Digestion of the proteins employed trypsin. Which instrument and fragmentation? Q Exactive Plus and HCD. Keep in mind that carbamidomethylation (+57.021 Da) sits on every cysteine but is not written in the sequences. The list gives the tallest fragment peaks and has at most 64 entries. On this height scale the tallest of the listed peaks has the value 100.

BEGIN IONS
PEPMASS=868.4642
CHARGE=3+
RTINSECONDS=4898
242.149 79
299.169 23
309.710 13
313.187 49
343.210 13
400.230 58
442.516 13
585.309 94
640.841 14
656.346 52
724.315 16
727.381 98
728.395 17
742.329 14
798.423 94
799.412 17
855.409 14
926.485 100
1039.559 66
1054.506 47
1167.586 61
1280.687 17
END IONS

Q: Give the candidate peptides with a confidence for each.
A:
1) AGIAPSDVDEVILGQVLQAAAGQGPAR (prob. 99%)

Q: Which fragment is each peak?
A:
* 926.485 = y10
* 727.381 = y8
* 798.423 = y9
* 585.309 = y6
* 242.149 = b3
* 1039.559 = y11
* 1167.586 = b12
* 400.230 = y4
* 656.346 = y7
* 313.187 = b4
* 1054.506 = b11
* 299.169 = LGQ internal
* 1280.687 = b13
* 343.210 = y3

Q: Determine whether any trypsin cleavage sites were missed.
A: Zero missed sites.

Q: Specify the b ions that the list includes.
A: b3, b4, b11, b12 and b13.

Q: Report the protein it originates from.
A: Acetyl-CoA acetyltransferase (CCNA_00544, A0A0H3C5Q0), residues 41 to 67.

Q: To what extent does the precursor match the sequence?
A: The computed m/z is 868.4644; the error is therefore -0.3 ppm.